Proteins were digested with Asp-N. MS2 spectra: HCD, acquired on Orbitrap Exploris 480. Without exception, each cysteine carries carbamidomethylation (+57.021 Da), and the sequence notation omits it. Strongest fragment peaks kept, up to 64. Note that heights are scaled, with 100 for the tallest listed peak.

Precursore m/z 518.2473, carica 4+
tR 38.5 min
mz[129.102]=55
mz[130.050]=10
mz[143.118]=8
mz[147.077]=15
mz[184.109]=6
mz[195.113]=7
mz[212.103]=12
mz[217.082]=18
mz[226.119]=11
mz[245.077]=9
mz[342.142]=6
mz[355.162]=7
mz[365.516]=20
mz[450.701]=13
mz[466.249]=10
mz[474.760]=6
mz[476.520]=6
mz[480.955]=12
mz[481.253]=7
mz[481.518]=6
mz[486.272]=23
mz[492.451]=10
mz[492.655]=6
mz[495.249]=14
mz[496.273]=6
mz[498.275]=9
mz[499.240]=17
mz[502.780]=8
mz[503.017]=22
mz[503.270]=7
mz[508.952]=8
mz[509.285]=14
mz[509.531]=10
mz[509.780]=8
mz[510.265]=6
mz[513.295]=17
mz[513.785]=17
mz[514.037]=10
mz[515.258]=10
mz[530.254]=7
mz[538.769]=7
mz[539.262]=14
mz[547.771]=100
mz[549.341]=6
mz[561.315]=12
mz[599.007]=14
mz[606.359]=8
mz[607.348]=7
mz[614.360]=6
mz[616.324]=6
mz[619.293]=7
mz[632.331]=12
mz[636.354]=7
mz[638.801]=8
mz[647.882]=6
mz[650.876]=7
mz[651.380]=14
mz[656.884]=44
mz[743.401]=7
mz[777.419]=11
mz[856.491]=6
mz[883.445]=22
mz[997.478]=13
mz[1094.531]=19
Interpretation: DEKMQSSGIPNGGHIRQES, 0.90
Modifications: none
Molecular formula: C83H136N28O32S
Calculated monoisotopic mass: 2068.9596 Da
Precursor error: +0.2 ppm
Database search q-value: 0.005
Neutral mass: 2068.960 Da
Peptide ends: one end was not made by the enzyme
Residues whose order the peaks leave open: D1-E2, K3-I9, G12-H14, I15-S19
Fragment matches: a2 = 217.08, b2 = 245.08, b3-H2O = 355.16, y10(3+) = 365.52, y9(2+) = 499.24, y10-H2O(2+) = 538.77, y10-NH3(2+) = 539.26, y10(2+) = 547.77, y5 = 632.33, y8 = 883.45, y9 = 997.48, y10 = 1094.53